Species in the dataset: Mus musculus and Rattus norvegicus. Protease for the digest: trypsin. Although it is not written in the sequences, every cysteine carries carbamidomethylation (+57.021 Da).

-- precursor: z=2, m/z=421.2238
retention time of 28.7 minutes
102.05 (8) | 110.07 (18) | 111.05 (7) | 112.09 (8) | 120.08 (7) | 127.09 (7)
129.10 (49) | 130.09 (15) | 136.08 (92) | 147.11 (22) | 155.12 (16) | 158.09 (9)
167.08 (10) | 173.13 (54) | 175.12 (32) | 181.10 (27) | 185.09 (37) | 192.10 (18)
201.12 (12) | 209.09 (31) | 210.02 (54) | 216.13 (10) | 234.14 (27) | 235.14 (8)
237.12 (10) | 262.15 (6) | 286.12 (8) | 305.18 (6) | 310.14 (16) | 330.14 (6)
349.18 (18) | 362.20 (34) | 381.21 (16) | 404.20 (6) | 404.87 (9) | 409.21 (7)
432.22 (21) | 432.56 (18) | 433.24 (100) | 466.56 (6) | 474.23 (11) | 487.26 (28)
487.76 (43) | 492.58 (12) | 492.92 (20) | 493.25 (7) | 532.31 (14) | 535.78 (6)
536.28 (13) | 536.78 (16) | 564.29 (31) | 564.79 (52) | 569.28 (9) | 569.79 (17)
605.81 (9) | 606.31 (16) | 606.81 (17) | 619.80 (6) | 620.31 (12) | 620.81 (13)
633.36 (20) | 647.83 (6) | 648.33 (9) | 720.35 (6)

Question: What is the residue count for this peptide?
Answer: 9 residues.

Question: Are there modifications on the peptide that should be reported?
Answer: Yes. Mods: cyclisation to pyroglutamate on the N-terminus.

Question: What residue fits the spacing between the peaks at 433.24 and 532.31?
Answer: That is a gap of 99.07, so it matches valine (V) (residue mass 99.07).

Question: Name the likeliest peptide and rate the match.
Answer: [Gln->pyro-Glu]-QPTVAGASK - almost certain

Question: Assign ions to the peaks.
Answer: 433.24 (y5); 129.10 (y1-H2O); 362.20 (y4); 209.09 (b2); 234.14 (y2); 181.10 (a2); 147.11 (y1); 633.36 (y7); 381.21 (a4); 310.14 (b3); 130.09 (y1-NH3); 532.31 (y6); 216.13 (y2-H2O); 235.14 (y2 13C); 409.21 (b4); 305.18 (y3)

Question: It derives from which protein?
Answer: Glutamate receptor ionotropic, NMDA 2B (Grin2b, Q01097, Mus musculus), residues 1406 to 1414; the same sequence is also encoded elsewhere (other genes: 1).

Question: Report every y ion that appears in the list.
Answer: y1, y2, y3, y4, y5, y6 and y7.